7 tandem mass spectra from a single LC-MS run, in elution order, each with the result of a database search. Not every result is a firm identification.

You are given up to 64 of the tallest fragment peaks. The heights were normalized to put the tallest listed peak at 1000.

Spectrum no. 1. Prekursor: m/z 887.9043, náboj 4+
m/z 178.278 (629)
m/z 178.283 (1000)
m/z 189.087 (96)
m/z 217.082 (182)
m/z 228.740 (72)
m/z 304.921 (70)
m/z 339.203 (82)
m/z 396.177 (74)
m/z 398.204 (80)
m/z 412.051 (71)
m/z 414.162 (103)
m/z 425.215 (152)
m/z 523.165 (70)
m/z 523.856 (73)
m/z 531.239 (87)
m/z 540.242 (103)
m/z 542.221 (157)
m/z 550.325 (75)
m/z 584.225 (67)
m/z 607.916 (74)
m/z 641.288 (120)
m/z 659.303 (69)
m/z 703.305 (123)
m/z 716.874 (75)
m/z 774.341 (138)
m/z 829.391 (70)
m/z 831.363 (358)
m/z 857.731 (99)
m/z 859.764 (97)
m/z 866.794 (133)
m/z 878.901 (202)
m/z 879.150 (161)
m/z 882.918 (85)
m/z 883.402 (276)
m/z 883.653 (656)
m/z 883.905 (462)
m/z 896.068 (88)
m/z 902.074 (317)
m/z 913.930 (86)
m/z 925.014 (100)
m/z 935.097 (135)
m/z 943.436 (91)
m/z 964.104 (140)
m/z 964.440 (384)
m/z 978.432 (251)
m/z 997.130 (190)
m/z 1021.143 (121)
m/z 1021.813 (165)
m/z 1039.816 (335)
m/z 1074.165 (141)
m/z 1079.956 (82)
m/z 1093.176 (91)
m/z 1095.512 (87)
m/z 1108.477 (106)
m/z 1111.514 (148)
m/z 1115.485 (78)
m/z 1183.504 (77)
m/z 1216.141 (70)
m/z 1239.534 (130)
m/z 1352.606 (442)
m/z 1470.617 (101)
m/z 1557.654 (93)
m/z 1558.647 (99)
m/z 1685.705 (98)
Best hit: TDGGTGAVSVPIQHASTFHQSSFEEFGAYDYSR
Match confidence: secure
Also possible: none
Modified residues: none
Elemental formula: C156H222N42O54
Source protein: Cystathionine beta-lyase MetC (metC, O31632)
Neutral mass: 3547.588 Da
Stretches of unproven order: T1-D2, G3-T5, G6-A7, P11-Q13, H14-H19, S22-E25, Y31-R33
Assignments:
m/z 178.278 (629) (unknown)
m/z 178.283 (1000) (unknown)
m/z 189.087 (96) (a(2))
m/z 217.082 (182) (b(2))
m/z 228.740 (72) (unknown)
m/z 304.921 (70) (unknown)
m/z 339.203 (82) (internal-PIQ)
m/z 396.177 (74) (unknown)
m/z 398.204 (80) (unknown)
m/z 412.051 (71) (unknown)
m/z 414.162 (103) (b(5)-18)
m/z 425.215 (152) (y(3))
m/z 523.165 (70) (unknown)
m/z 523.856 (73) (unknown)
m/z 531.239 (87) (unknown)
m/z 540.242 (103) (y(4))
m/z 542.221 (157) (b(7)-18)
m/z 550.325 (75) (unknown)
m/z 584.225 (67) (unknown)
m/z 607.916 (74) (unknown)
m/z 641.288 (120) (b(8)-18)
m/z 659.303 (69) (b(8))
m/z 703.305 (123) (y(5))
m/z 716.874 (75) (unknown)
m/z 774.341 (138) (y(6))
m/z 829.391 (70) (unknown)
m/z 831.363 (358) (y(7))
m/z 857.731 (99) (b(25)^3)
m/z 859.764 (97) (unknown)
m/z 866.794 (133) (unknown)
m/z 878.901 (202) (unknown)
m/z 879.150 (161) (unknown)
m/z 882.918 (85) (unknown)
m/z 883.402 (276) (precursor-18^4)
m/z 883.653 (656) (precursor-17^4)
m/z 883.905 (462) (precursor-17^4 isotope)
m/z 896.068 (88) (unknown)
m/z 902.074 (317) (y(23)^3)
m/z 913.930 (86) (unknown)
m/z 925.014 (100) (unknown)
m/z 935.097 (135) (y(24)^3)
m/z 943.436 (91) (unknown)
m/z 964.104 (140) (y(25)^3)
m/z 964.440 (384) (y(25)^3 isotope)
m/z 978.432 (251) (y(8))
m/z 997.130 (190) (y(26)^3)
m/z 1021.143 (121) (unknown)
m/z 1021.813 (165) (unknown)
m/z 1039.816 (335) (y(28)^3)
m/z 1074.165 (141) (unknown)
m/z 1079.956 (82) (unknown)
m/z 1093.176 (91) (unknown)
m/z 1095.512 (87) (unknown)
m/z 1108.477 (106) (unknown)
m/z 1111.514 (148) (y(31)^3)
m/z 1115.485 (78) (unknown)
m/z 1183.504 (77) (y(20)^2)
m/z 1216.141 (70) (unknown)
m/z 1239.534 (130) (unknown)
m/z 1352.606 (442) (y(23)^2)
m/z 1470.617 (101) (y(12))
m/z 1557.654 (93) (y(13))
m/z 1558.647 (99) (y(13) isotope)
m/z 1685.705 (98) (y(14))

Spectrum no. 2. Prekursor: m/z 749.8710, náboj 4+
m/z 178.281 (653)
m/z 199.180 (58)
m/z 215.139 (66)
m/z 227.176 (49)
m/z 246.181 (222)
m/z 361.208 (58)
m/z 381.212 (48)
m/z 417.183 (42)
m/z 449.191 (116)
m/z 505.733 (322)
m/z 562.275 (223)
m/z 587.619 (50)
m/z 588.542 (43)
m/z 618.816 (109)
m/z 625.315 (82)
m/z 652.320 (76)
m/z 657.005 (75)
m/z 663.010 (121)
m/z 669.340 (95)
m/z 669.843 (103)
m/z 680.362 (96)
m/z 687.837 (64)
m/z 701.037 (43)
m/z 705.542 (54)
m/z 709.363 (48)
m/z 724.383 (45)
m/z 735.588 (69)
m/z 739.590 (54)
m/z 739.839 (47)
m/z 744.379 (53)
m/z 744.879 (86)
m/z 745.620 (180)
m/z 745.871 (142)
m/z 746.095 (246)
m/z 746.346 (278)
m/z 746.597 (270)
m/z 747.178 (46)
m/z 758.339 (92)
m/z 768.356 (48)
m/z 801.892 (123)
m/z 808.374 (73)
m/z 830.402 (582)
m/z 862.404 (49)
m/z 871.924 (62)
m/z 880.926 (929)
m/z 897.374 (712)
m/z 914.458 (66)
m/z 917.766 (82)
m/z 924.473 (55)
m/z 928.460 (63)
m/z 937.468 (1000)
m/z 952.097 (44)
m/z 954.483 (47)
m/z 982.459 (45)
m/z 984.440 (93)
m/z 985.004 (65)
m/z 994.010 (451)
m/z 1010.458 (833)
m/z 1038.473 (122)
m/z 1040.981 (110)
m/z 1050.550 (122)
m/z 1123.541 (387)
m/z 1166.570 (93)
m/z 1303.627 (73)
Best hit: RESDFDFLLLTGDIAHKGDVYNEDVK
Match confidence: secure
Also possible: none
Modified residues: none
Elemental formula: C133H202N34O45
Source protein: Uncharacterized metallophosphoesterase-like protein YydB (yydB, Q45600)
Neutral mass: 2995.455 Da
Stretches of unproven order: R1-F7, G18-E23, V25-K26
Assignments:
m/z 178.281 (653) (unknown)
m/z 199.180 (58) (internal-LL-28)
m/z 215.139 (66) (internal-LT)
m/z 227.176 (49) (internal-LL)
m/z 246.181 (222) (y(2))
m/z 361.208 (58) (y(3))
m/z 381.212 (48) (unknown)
m/z 417.183 (42) (unknown)
m/z 449.191 (116) (b(7)^2)
m/z 505.733 (322) (b(8)^2)
m/z 562.275 (223) (b(9)^2)
m/z 587.619 (50) (y(16)^3)
m/z 588.542 (43) (unknown)
m/z 618.816 (109) (b(10)^2)
m/z 625.315 (82) (y(17)^3)
m/z 652.320 (76) (y(11)^2)
m/z 657.005 (75) (unknown)
m/z 663.010 (121) (y(18)^3)
m/z 669.340 (95) (b(11)^2)
m/z 669.843 (103) (b(11)^2 isotope)
m/z 680.362 (96) (unknown)
m/z 687.837 (64) (y(12)^2)
m/z 701.037 (43) (unknown)
m/z 705.542 (54) (unknown)
m/z 709.363 (48) (unknown)
m/z 724.383 (45) (unknown)
m/z 735.588 (69) (unknown)
m/z 739.590 (54) (unknown)
m/z 739.839 (47) (unknown)
m/z 744.379 (53) (y(13)^2)
m/z 744.879 (86) (y(13)^2 isotope)
m/z 745.620 (180) (precursor-17^4)
m/z 745.871 (142) (precursor-17^4 isotope)
m/z 746.095 (246) (unknown)
m/z 746.346 (278) (unknown)
m/z 746.597 (270) (unknown)
m/z 747.178 (46) (unknown)
m/z 758.339 (92) (unknown)
m/z 768.356 (48) (unknown)
m/z 801.892 (123) (y(14)^2)
m/z 808.374 (73) (unknown)
m/z 830.402 (582) (y(15)^2)
m/z 862.404 (49) (unknown)
m/z 871.924 (62) (y(16)-18^2)
m/z 880.926 (929) (y(16)^2)
m/z 897.374 (712) (b(7))
m/z 914.458 (66) (unknown)
m/z 917.766 (82) (b(24)^3)
m/z 924.473 (55) (unknown)
m/z 928.460 (63) (y(17)-18^2)
m/z 937.468 (1000) (y(17)^2)
m/z 952.097 (44) (unknown)
m/z 954.483 (47) (unknown)
m/z 982.459 (45) (a(8))
m/z 984.440 (93) (unknown)
m/z 985.004 (65) (y(18)-18^2)
m/z 994.010 (451) (y(18)^2)
m/z 1010.458 (833) (b(8))
m/z 1038.473 (122) (y(9))
m/z 1040.981 (110) (unknown)
m/z 1050.550 (122) (y(19)^2)
m/z 1123.541 (387) (b(9))
m/z 1166.570 (93) (y(10))
m/z 1303.627 (73) (y(11))

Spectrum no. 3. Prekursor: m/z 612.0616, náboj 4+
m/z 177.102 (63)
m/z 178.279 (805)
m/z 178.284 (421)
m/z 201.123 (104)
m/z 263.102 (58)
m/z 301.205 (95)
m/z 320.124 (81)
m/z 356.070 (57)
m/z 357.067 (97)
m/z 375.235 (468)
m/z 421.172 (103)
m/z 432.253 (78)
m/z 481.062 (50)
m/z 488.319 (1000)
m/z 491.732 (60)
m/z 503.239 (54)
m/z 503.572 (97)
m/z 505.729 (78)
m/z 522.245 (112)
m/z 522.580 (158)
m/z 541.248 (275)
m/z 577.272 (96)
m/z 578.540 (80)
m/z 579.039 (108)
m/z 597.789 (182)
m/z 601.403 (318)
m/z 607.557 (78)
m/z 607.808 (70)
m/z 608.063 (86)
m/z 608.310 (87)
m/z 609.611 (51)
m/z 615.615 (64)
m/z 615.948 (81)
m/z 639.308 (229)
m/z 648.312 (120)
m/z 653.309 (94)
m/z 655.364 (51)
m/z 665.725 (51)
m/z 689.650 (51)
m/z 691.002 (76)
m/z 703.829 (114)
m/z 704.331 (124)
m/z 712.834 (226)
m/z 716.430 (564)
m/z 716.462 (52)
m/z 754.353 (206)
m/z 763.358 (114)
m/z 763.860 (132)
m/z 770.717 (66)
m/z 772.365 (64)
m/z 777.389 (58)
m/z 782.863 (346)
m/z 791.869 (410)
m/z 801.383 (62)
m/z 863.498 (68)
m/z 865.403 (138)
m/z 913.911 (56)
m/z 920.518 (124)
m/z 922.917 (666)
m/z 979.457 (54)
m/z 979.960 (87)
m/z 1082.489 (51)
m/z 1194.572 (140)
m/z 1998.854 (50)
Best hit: C[+71.0371]AHFEHTIAITETGFDILTRV
Match confidence: probable
Also possible: none
Source protein: Methionine aminopeptidase 1 (map, P19994)
Neutral mass: 2444.217 Da
Assignments:
m/z 177.102 (63) (unknown)
m/z 178.279 (805) (unknown)
m/z 178.284 (421) (unknown)
m/z 201.123 (104) (unknown)
m/z 263.102 (58) (internal-FD)
m/z 301.205 (95) (y(5)^2)
m/z 320.124 (81) (internal-GFD)
m/z 356.070 (57) (unknown)
m/z 357.067 (97) (unknown)
m/z 375.235 (468) (y(3))
m/z 421.172 (103) (internal-TGFD)
m/z 432.253 (78) (y(7)^2)
m/z 481.062 (50) (unknown)
m/z 488.319 (1000) (y(4))
m/z 491.732 (60) (unknown)
m/z 503.239 (54) (unknown)
m/z 503.572 (97) (unknown)
m/z 505.729 (78) (b(8)^2)
m/z 522.245 (112) (unknown)
m/z 522.580 (158) (unknown)
m/z 541.248 (275) (b(9)^2)
m/z 577.272 (96) (b(15)^3)
m/z 578.540 (80) (unknown)
m/z 579.039 (108) (unknown)
m/z 597.789 (182) (b(10)^2)
m/z 601.403 (318) (y(5))
m/z 607.557 (78) (precursor-18^4)
m/z 607.808 (70) (precursor-17^4)
m/z 608.063 (86) (precursor-17^4 isotope)
m/z 608.310 (87) (precursor-17^4 2nd isotope)
m/z 609.611 (51) (unknown)
m/z 615.615 (64) (b(16)^3)
m/z 615.948 (81) (b(16)^3 isotope)
m/z 639.308 (229) (b(11)-18^2)
m/z 648.312 (120) (b(11)^2)
m/z 653.309 (94) (b(17)^3)
m/z 655.364 (51) (unknown)
m/z 665.725 (51) (unknown)
m/z 689.650 (51) (unknown)
m/z 691.002 (76) (b(18)^3)
m/z 703.829 (114) (b(12)-18^2)
m/z 704.331 (124) (b(12)-18^2 isotope)
m/z 712.834 (226) (b(12)^2)
m/z 716.430 (564) (y(6))
m/z 716.462 (52) (unknown)
m/z 754.353 (206) (b(13)-18^2)
m/z 763.358 (114) (b(13)^2)
m/z 763.860 (132) (b(13)^2 isotope)
m/z 770.717 (66) (unknown)
m/z 772.365 (64) (unknown)
m/z 777.389 (58) (unknown)
m/z 782.863 (346) (b(14)-18^2)
m/z 791.869 (410) (b(14)^2)
m/z 801.383 (62) (unknown)
m/z 863.498 (68) (y(7))
m/z 865.403 (138) (b(15)^2)
m/z 913.911 (56) (b(16)-18^2)
m/z 920.518 (124) (y(8))
m/z 922.917 (666) (b(16)^2)
m/z 979.457 (54) (b(17)^2)
m/z 979.960 (87) (b(17)^2 isotope)
m/z 1082.489 (51) (unknown)
m/z 1194.572 (140) (b(10))
m/z 1998.854 (50) (unknown)

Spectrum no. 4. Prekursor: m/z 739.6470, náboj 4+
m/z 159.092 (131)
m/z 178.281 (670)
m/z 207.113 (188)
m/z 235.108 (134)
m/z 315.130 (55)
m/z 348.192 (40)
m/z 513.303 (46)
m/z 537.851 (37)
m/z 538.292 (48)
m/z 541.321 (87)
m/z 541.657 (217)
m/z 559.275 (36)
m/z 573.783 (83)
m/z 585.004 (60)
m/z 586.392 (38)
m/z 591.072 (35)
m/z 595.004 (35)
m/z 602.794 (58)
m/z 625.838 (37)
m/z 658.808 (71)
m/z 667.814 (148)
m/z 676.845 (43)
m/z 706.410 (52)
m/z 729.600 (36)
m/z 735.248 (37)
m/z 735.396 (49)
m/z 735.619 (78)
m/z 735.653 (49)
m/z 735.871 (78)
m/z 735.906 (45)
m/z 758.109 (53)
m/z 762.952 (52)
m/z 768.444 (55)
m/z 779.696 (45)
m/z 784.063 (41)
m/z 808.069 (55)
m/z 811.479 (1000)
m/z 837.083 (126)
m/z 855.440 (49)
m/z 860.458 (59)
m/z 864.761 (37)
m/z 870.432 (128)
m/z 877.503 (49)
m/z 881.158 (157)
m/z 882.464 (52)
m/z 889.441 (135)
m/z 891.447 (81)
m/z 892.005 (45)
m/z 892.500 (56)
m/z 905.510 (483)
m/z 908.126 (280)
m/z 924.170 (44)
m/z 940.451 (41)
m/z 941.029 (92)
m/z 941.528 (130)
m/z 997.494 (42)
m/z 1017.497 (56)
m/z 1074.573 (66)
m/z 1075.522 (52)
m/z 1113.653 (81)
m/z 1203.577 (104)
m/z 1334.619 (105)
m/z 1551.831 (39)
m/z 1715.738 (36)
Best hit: KFQAGELDWAGMPLGQLPTESLPTLKK
Match confidence: probable
Also possible: none
Modified residues: none
Elemental formula: C135H215N33O39S
Source protein: Oligopeptide-binding protein OppA (oppA, P24141)
Neutral mass: 2954.559 Da
Stretches of unproven order: K1-D8, G15-L17, P18-L22, P23-K27
Assignments:
m/z 159.092 (131) (Imm-W)
m/z 178.281 (670) (unknown)
m/z 207.113 (188) (unknown)
m/z 235.108 (134) (unknown)
m/z 315.130 (55) (unknown)
m/z 348.192 (40) (unknown)
m/z 513.303 (46) (unknown)
m/z 537.851 (37) (unknown)
m/z 538.292 (48) (unknown)
m/z 541.321 (87) (y(15)^3)
m/z 541.657 (217) (unknown)
m/z 559.275 (36) (unknown)
m/z 573.783 (83) (b(10)^2)
m/z 585.004 (60) (y(16)^3)
m/z 586.392 (38) (y(5))
m/z 591.072 (35) (unknown)
m/z 595.004 (35) (unknown)
m/z 602.794 (58) (unknown)
m/z 625.838 (37) (unknown)
m/z 658.808 (71) (b(12)-18^2)
m/z 667.814 (148) (b(12)^2)
m/z 676.845 (43) (unknown)
m/z 706.410 (52) (y(13)^2)
m/z 729.600 (36) (unknown)
m/z 735.248 (37) (unknown)
m/z 735.396 (49) (precursor-17^4)
m/z 735.619 (78) (unknown)
m/z 735.653 (49) (unknown)
m/z 735.871 (78) (unknown)
m/z 735.906 (45) (unknown)
m/z 758.109 (53) (unknown)
m/z 762.952 (52) (y(14)^2)
m/z 768.444 (55) (unknown)
m/z 779.696 (45) (unknown)
m/z 784.063 (41) (unknown)
m/z 808.069 (55) (unknown)
m/z 811.479 (1000) (y(15)^2)
m/z 837.083 (126) (unknown)
m/z 855.440 (49) (unknown)
m/z 860.458 (59) (unknown)
m/z 864.761 (37) (unknown)
m/z 870.432 (128) (unknown)
m/z 877.503 (49) (unknown)
m/z 881.158 (157) (unknown)
m/z 882.464 (52) (unknown)
m/z 889.441 (135) (b(8))
m/z 891.447 (81) (unknown)
m/z 892.005 (45) (unknown)
m/z 892.500 (56) (unknown)
m/z 905.510 (483) (y(17)^2)
m/z 908.126 (280) (unknown)
m/z 924.170 (44) (unknown)
m/z 940.451 (41) (unknown)
m/z 941.029 (92) (y(18)^2)
m/z 941.528 (130) (y(18)^2 isotope)
m/z 997.494 (42) (unknown)
m/z 1017.497 (56) (unknown)
m/z 1074.573 (66) (unknown)
m/z 1075.522 (52) (b(9))
m/z 1113.653 (81) (y(10))
m/z 1203.577 (104) (b(11))
m/z 1334.619 (105) (b(12))
m/z 1551.831 (39) (unknown)
m/z 1715.738 (36) (unknown)

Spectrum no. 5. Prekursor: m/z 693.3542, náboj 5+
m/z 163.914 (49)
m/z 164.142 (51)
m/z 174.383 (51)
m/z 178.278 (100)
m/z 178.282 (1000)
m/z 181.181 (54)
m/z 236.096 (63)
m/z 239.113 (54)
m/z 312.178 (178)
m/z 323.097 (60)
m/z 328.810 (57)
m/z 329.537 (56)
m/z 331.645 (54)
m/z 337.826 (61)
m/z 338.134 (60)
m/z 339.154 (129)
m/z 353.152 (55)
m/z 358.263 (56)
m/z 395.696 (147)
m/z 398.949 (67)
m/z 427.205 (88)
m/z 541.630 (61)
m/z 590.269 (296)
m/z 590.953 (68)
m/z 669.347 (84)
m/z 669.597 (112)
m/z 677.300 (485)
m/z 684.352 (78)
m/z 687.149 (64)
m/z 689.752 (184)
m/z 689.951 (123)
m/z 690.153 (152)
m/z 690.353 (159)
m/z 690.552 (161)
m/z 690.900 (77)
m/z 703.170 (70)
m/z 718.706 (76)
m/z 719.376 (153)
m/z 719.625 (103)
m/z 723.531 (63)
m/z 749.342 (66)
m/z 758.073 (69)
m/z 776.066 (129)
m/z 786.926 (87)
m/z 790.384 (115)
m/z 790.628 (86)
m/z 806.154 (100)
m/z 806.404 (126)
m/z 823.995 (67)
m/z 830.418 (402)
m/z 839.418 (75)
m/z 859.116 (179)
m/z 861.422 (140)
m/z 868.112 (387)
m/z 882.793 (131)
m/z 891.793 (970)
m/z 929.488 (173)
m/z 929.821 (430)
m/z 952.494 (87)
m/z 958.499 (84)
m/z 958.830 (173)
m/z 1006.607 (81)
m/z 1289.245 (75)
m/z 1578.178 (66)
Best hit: IQLRPVAIDEERFENRPMMYIALSYDHR
Match confidence: probable
Also possible: none
Modified residues: none
Elemental formula: C153H240N44O44S2
Source protein: Dihydrolipoyllysine-residue succinyltransferase component of 2-oxoglutarate dehydrogenase complex (odhB, P16263)
Neutral mass: 3461.735 Da
Stretches of unproven order: I1-D9, E10-M19, H27-R28
Assignments:
m/z 163.914 (49) (unknown)
m/z 164.142 (51) (unknown)
m/z 174.383 (51) (unknown)
m/z 178.278 (100) (unknown)
m/z 178.282 (1000) (unknown)
m/z 181.181 (54) (unknown)
m/z 236.096 (63) (unknown)
m/z 239.113 (54) (unknown)
m/z 312.178 (178) (y(2))
m/z 323.097 (60) (unknown)
m/z 328.810 (57) (unknown)
m/z 329.537 (56) (unknown)
m/z 331.645 (54) (unknown)
m/z 337.826 (61) (unknown)
m/z 338.134 (60) (unknown)
m/z 339.154 (129) (y(5)^2)
m/z 353.152 (55) (unknown)
m/z 358.263 (56) (unknown)
m/z 395.696 (147) (y(6)^2)
m/z 398.949 (67) (unknown)
m/z 427.205 (88) (y(3))
m/z 541.630 (61) (unknown)
m/z 590.269 (296) (y(4))
m/z 590.953 (68) (unknown)
m/z 669.347 (84) (unknown)
m/z 669.597 (112) (unknown)
m/z 677.300 (485) (y(5))
m/z 684.352 (78) (unknown)
m/z 687.149 (64) (unknown)
m/z 689.752 (184) (precursor-18^5)
m/z 689.951 (123) (precursor-17^5)
m/z 690.153 (152) (precursor-17^5 isotope)
m/z 690.353 (159) (precursor-17^5 2nd isotope)
m/z 690.552 (161) (precursor-17^5 3rd isotope)
m/z 690.900 (77) (unknown)
m/z 703.170 (70) (unknown)
m/z 718.706 (76) (unknown)
m/z 719.376 (153) (unknown)
m/z 719.625 (103) (unknown)
m/z 723.531 (63) (unknown)
m/z 749.342 (66) (unknown)
m/z 758.073 (69) (unknown)
m/z 776.066 (129) (b(19)^3)
m/z 786.926 (87) (unknown)
m/z 790.384 (115) (y(6))
m/z 790.628 (86) (unknown)
m/z 806.154 (100) (unknown)
m/z 806.404 (126) (unknown)
m/z 823.995 (67) (unknown)
m/z 830.418 (402) (b(20)^3)
m/z 839.418 (75) (unknown)
m/z 859.116 (179) (unknown)
m/z 861.422 (140) (y(7))
m/z 868.112 (387) (b(21)^3)
m/z 882.793 (131) (unknown)
m/z 891.793 (970) (b(22)^3)
m/z 929.488 (173) (b(23)^3)
m/z 929.821 (430) (b(23)^3 isotope)
m/z 952.494 (87) (unknown)
m/z 958.499 (84) (b(24)^3)
m/z 958.830 (173) (b(24)^3 isotope)
m/z 1006.607 (81) (b(9))
m/z 1289.245 (75) (unknown)
m/z 1578.178 (66) (unknown)

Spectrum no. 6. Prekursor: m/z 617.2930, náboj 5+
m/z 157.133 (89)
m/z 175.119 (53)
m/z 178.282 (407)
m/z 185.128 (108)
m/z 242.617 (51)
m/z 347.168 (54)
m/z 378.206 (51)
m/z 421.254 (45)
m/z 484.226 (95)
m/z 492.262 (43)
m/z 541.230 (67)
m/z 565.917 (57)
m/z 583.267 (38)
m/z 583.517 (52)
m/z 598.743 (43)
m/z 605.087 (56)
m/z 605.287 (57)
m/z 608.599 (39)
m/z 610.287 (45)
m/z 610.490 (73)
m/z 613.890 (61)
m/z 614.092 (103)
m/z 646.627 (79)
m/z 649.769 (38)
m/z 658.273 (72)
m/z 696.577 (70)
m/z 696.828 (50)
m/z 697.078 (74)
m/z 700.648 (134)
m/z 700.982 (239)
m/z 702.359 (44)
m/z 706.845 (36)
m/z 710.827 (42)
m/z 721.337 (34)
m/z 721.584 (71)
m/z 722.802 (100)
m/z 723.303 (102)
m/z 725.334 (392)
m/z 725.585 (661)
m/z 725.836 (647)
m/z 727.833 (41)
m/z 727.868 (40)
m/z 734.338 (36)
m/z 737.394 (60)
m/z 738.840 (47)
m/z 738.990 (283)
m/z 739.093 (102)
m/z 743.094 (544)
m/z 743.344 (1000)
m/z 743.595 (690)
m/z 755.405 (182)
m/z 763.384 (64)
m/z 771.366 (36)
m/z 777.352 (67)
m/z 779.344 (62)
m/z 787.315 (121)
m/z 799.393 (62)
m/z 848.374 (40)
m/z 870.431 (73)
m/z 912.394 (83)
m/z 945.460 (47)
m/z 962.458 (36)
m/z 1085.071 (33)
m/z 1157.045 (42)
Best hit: LADRPTTLDYIEHLFTDFFEC[+71.0371]HGDR
Match confidence: probable
Also possible: none
Source protein: Acetyl-coenzyme A carboxylase carboxyl transferase subunit alpha (accA, O34847)
Neutral mass: 3081.429 Da
Assignments:
m/z 157.133 (89) (a(2))
m/z 175.119 (53) (y(1))
m/z 178.282 (407) (unknown)
m/z 185.128 (108) (b(2))
m/z 242.617 (51) (y(4)^2)
m/z 347.168 (54) (y(3))
m/z 378.206 (51) (b(7)^2)
m/z 421.254 (45) (unknown)
m/z 484.226 (95) (y(4))
m/z 492.262 (43) (b(9)^2)
m/z 541.230 (67) (y(8)^2)
m/z 565.917 (57) (unknown)
m/z 583.267 (38) (unknown)
m/z 583.517 (52) (unknown)
m/z 598.743 (43) (y(9)^2)
m/z 605.087 (56) (unknown)
m/z 605.287 (57) (unknown)
m/z 608.599 (39) (y(14)^3)
m/z 610.287 (45) (unknown)
m/z 610.490 (73) (unknown)
m/z 613.890 (61) (precursor-17^5)
m/z 614.092 (103) (precursor-17^5 isotope)
m/z 646.627 (79) (unknown)
m/z 649.769 (38) (unknown)
m/z 658.273 (72) (y(5))
m/z 696.577 (70) (unknown)
m/z 696.828 (50) (unknown)
m/z 697.078 (74) (unknown)
m/z 700.648 (134) (y(16)^3)
m/z 700.982 (239) (y(16)^3 isotope)
m/z 702.359 (44) (unknown)
m/z 706.845 (36) (unknown)
m/z 710.827 (42) (unknown)
m/z 721.337 (34) (unknown)
m/z 721.584 (71) (unknown)
m/z 722.802 (100) (y(11)^2)
m/z 723.303 (102) (y(11)^2 isotope)
m/z 725.334 (392) (unknown)
m/z 725.585 (661) (unknown)
m/z 725.836 (647) (unknown)
m/z 727.833 (41) (unknown)
m/z 727.868 (40) (unknown)
m/z 734.338 (36) (unknown)
m/z 737.394 (60) (b(7)-18)
m/z 738.840 (47) (unknown)
m/z 738.990 (283) (y(17)^3)
m/z 739.093 (102) (unknown)
m/z 743.094 (544) (unknown)
m/z 743.344 (1000) (unknown)
m/z 743.595 (690) (unknown)
m/z 755.405 (182) (b(7))
m/z 763.384 (64) (b(13)^2)
m/z 771.366 (36) (precursor^4)
m/z 777.352 (67) (unknown)
m/z 779.344 (62) (y(12)^2)
m/z 787.315 (121) (y(6))
m/z 799.393 (62) (unknown)
m/z 848.374 (40) (unknown)
m/z 870.431 (73) (unknown)
m/z 912.394 (83) (y(14)^2)
m/z 945.460 (47) (unknown)
m/z 962.458 (36) (unknown)
m/z 1085.071 (33) (unknown)
m/z 1157.045 (42) (unknown)

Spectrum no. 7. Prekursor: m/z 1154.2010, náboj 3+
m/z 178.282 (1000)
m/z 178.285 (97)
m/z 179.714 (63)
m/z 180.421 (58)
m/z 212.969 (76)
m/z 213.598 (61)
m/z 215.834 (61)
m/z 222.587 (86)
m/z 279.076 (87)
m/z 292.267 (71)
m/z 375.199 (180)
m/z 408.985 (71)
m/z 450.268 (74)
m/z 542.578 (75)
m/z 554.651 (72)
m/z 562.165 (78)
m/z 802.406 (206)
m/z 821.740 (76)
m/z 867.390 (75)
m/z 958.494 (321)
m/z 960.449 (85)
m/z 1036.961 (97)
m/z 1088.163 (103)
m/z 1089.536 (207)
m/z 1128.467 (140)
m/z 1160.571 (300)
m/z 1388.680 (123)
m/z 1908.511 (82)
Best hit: YGFDAETC[+71.0371]AVLTSIDEQSADIAMGVDQALEAR
Match confidence: uncertain
Also possible: none
Neutral mass: 3459.581 Da
Assignments:
m/z 178.282 (1000) (unknown)
m/z 178.285 (97) (unknown)
m/z 179.714 (63) (unknown)
m/z 180.421 (58) (unknown)
m/z 212.969 (76) (unknown)
m/z 213.598 (61) (unknown)
m/z 215.834 (61) (unknown)
m/z 222.587 (86) (unknown)
m/z 279.076 (87) (unknown)
m/z 292.267 (71) (unknown)
m/z 375.199 (180) (y(3))
m/z 408.985 (71) (unknown)
m/z 450.268 (74) (unknown)
m/z 542.578 (75) (unknown)
m/z 554.651 (72) (unknown)
m/z 562.165 (78) (unknown)
m/z 802.406 (206) (y(7))
m/z 821.740 (76) (unknown)
m/z 867.390 (75) (unknown)
m/z 958.494 (321) (y(9))
m/z 960.449 (85) (unknown)
m/z 1036.961 (97) (unknown)
m/z 1088.163 (103) (unknown)
m/z 1089.536 (207) (y(10))
m/z 1128.467 (140) (b(10))
m/z 1160.571 (300) (y(11))
m/z 1388.680 (123) (y(13))
m/z 1908.511 (82) (unknown)

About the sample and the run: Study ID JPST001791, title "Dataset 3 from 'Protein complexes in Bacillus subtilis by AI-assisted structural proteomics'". The sample under study is from Bacillus subtilis subsp. subtilis str. 168. Cells crosslinked in suspension with DSSO, lysed; soluble proteome fractionated by protein SEC into pools; tryptic digestion; crosslinked peptides enriched by SCX and separated by peptide SEC; Orbitrap Fusion Lumos or Q Exactive HF LC-MS/MS. Sample conditions: strain: 168; material: cells, soluble proteome; treatment: in-cell crosslinking with DSSO; extract: crosslinked peptides enriched by cation exchange and size exclusion chromatography. The digesting enzyme was trypsin. Run on Orbitrap Fusion Lumos.